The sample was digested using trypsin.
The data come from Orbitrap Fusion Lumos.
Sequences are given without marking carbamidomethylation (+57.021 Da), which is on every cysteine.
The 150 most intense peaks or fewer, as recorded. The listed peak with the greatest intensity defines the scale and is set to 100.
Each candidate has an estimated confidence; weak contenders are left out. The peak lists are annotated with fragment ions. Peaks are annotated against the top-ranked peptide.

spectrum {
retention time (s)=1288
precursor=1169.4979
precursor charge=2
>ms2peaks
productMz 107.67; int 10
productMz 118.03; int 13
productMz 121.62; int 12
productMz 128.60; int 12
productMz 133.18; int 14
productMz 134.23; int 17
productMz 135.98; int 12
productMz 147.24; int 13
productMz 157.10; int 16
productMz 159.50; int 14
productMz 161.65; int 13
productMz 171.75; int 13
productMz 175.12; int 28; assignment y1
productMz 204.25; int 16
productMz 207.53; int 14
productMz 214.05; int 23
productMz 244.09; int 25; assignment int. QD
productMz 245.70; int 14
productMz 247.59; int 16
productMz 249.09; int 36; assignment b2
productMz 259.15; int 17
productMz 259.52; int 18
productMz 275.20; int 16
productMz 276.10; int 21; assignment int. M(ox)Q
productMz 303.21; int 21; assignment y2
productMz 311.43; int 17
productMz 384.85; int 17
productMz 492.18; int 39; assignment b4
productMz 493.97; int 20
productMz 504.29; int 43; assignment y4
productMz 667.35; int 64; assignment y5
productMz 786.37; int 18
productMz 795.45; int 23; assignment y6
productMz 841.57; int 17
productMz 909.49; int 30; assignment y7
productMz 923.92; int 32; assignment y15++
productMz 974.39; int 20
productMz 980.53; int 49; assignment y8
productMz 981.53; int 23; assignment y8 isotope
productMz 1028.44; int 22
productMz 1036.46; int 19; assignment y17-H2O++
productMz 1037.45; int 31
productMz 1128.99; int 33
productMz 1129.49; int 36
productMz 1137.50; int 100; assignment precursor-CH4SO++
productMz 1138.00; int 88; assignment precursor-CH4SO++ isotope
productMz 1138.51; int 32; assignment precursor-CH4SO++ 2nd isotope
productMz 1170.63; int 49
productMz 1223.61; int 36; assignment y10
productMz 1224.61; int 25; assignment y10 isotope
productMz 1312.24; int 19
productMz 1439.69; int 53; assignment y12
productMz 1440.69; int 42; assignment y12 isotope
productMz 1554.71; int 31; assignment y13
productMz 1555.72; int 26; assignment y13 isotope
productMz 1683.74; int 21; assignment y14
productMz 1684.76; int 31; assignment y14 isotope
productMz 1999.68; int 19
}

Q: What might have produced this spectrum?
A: TM(ox)QDYEDSENEANKYSNKR
Certainty: 99%
Not ruled out: none found

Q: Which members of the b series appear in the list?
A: b2 and b4.

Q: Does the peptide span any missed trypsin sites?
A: The count is 2, after K14 and K18.

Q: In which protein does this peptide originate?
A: Polysaccharide biosynthesis/export protein (PIOMA14_I_0091, A0A0S3UGE9), residues 111 to 129; number of other genes with the same peptide: 10.

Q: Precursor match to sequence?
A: The calculated m/z is 1169.4980, so the error is -0.1 ppm.